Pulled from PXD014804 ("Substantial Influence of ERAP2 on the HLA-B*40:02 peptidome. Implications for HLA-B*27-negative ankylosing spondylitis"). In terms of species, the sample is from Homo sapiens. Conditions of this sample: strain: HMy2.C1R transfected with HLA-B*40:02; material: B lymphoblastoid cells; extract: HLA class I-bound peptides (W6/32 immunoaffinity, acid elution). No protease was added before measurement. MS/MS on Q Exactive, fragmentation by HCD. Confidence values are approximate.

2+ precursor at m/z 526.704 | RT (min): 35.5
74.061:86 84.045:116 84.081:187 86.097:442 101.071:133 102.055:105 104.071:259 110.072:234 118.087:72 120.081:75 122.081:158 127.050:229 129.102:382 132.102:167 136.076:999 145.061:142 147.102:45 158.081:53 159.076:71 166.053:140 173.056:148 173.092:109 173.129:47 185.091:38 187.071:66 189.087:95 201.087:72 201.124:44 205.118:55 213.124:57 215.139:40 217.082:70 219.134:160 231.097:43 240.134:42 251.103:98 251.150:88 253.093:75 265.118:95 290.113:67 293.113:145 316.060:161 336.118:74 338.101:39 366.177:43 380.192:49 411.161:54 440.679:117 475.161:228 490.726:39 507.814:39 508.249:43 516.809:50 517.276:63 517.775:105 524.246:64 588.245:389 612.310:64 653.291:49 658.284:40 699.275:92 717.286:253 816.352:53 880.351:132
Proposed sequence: GDYEIHDGM(ox) [secure, 99%]
Modified residues: oxidation on M9; Formula: C43H61N11O18S; Share of listed intensity explained: 56%; Cleavages seen: 6 of 8; Protein match: Ubiquitin-like protein 5 (UBL5, Q9BZL1); Organism: Homo sapiens; Stretches of unproven order: G1-D2, D7-G8
What each peak is: 136.076 (imm(Y)); 86.097 (imm(L/I)); 588.245 (y5+); 717.286 (y6+); 110.072 (imm(H)); 475.161 (y4+); 173.056 (b2+); 293.113 (int YE); 145.061 (a2+); 166.053 (y1+); 880.351 (y7+); 440.679 (y7++); 84.045 (imm(E-H2O)); 102.055 (imm(E)); 265.118 (int YE-CO); 699.275 (y6-H2O+); 251.150 (int IH); 253.093 (int HD); 336.118 (b3+); 159.076 (y2-CH4SO+); 524.246 (y5-CH4SO+); 411.161 (y4-CH4SO+); 816.352 (y7-CH4SO+); 653.291 (y6-CH4SO+); 380.192 (int EIH); 366.177 (int IHD); 338.101 (y3+)